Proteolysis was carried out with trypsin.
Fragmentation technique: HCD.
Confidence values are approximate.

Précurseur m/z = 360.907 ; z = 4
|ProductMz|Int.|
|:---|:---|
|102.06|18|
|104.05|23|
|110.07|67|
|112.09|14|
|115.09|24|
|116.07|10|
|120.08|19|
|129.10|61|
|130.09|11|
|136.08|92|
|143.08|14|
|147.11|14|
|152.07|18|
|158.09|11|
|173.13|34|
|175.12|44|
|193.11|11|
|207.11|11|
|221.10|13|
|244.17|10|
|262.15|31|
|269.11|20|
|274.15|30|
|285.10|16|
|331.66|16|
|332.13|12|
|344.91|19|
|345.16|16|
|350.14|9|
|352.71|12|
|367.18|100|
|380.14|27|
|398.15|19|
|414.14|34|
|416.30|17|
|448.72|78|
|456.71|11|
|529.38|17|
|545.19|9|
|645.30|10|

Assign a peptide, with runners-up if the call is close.
HMEM(+15.99)YADRESR (90%); HM(+15.99)EMYADRESR (5%)
Localization is not certain.

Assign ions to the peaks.
Imm-E = 102.06, Imm-M = 104.05, Imm-H = 110.07, Imm-R-NH3 = 112.09, Imm-Y = 136.08, y1-NH3 = 158.09, y1 = 175.12, y2 = 262.15, b2 = 269.11, y4²⁺ = 274.15, y5²⁺ = 331.66, parent-CH4SO⁴⁺ = 344.91, parent-CH4SO⁴⁺ isotope = 345.16, y6²⁺ = 367.18, b3-H2O = 380.14, b3 = 398.15, y7²⁺ = 448.72, b4 = 545.19, y5-NH3 = 645.30